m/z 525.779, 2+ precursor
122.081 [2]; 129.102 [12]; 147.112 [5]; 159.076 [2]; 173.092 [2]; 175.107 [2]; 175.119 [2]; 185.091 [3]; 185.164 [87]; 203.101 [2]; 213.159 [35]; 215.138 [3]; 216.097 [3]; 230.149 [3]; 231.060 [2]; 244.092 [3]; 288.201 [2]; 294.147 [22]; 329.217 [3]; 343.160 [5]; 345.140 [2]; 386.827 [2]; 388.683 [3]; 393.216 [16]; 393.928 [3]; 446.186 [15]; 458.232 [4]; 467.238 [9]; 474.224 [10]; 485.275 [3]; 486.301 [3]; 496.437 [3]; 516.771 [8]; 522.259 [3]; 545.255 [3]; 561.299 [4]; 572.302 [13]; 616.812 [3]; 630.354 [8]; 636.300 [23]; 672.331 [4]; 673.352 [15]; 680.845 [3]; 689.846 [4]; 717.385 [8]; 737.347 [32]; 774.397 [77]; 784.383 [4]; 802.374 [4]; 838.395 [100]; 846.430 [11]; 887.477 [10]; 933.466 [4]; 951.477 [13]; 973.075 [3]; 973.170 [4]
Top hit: VLTTNEVM(ox)K (99%)
Formula: C44H79N11O16S
Theoretical neutral mass: 1049.5427 Da
Source protein: Uncharacterized protein (SS50377_11143, V6LWA9)
Protein's organism: Spironucleus salmonicida
Stretches of unproven order: none
Peak assignments: 838.395 -> y(7), 185.164 -> a(2), 774.397 -> y(7)-CH4SO, 213.159 -> b(2), 737.347 -> y(6), 636.300 -> y(5), 294.147 -> y(2), 393.216 -> y(3), 673.352 -> y(6)-CH4SO, 446.186 -> internal-TTNE, 951.477 -> y(8), 572.302 -> y(5)-CH4SO, 129.102 -> y(1)-H2O, 887.477 -> y(8)-CH4SO, 467.238 -> y(8)-H2O++, 516.771 -> p-H2O++, 343.160 -> internal-NEV, 147.112 -> y(1), 933.466 -> y(8)-H2O, 522.259 -> y(4), 244.092 -> internal-NE, 215.138 -> internal-LT, 230.149 -> y(2)-CH4SO, 329.217 -> y(3)-CH4SO, 216.097 -> internal-TN, 185.091 -> internal-TT-H2O, 203.101 -> internal-TT, 345.140 -> internal-TNE, 175.107 -> internal-TT-CO

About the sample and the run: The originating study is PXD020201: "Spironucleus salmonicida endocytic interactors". This one is from Spironucleus salmonicida. The study looks at the endocytic system of Giardia lamblia and related metamonads, including clathrin heavy chain (CHC) and light chain across lineages. For Spironucleus salmonicida, HA-tagged CHC interactors were identified by native (non-cross-linked) co-immunoprecipitation, with co-IPs from non-transgenic wild-type parasites as controls. The proteins had been digested by trypsin. The instrument used was Orbitrap Fusion Lumos.